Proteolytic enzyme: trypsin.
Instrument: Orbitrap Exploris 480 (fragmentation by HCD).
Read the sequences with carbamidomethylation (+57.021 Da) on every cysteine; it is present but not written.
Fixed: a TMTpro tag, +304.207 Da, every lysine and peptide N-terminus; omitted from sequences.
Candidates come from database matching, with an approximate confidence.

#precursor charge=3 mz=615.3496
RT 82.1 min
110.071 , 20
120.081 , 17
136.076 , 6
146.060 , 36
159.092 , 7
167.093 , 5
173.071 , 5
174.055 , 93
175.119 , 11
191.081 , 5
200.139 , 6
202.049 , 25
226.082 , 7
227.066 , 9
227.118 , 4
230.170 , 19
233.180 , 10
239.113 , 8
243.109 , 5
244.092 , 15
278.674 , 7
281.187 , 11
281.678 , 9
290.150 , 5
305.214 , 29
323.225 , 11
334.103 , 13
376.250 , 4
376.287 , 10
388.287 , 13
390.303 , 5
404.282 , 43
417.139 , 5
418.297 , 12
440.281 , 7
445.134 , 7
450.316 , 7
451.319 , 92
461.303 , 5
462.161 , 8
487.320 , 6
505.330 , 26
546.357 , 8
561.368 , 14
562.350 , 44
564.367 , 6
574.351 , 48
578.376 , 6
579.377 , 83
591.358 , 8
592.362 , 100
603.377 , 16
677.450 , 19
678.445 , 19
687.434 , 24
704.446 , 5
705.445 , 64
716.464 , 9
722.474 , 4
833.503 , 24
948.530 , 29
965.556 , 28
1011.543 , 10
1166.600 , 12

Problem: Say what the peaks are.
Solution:
* 159.092 = Imm-W
* 244.092 = int QD
* 281.678 = y2-NH3^2+
* 305.214 = cleaved tag
* 334.103 = int DW[+31.9898]
* 376.287 = a1
* 404.282 = b1
* 451.319 = y1
* 462.161 = int QDW[+31.9898]
* 487.320 = b2-H2O
* 505.330 = b2
* 561.368 = y2-H2O
* 562.350 = y2-NH3
* 564.367 = a3
* 574.351 = b3-H2O
* 579.377 = y2
* 592.362 = b3
* 677.450 = a4
* 678.445 = y3
* 687.434 = b4-H2O
* 705.445 = b4
* 833.503 = b5
* 948.530 = b6
* 1011.543 = y5
* 1166.600 = b7

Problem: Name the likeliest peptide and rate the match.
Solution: VTSIQDW[+31.9898]VQK
Estimated probability: 90%

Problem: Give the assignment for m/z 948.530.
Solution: m/z 948.530, ion b6, the first 6 residues (VTSIQD), charge 1+.

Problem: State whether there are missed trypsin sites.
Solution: No missed cleavages.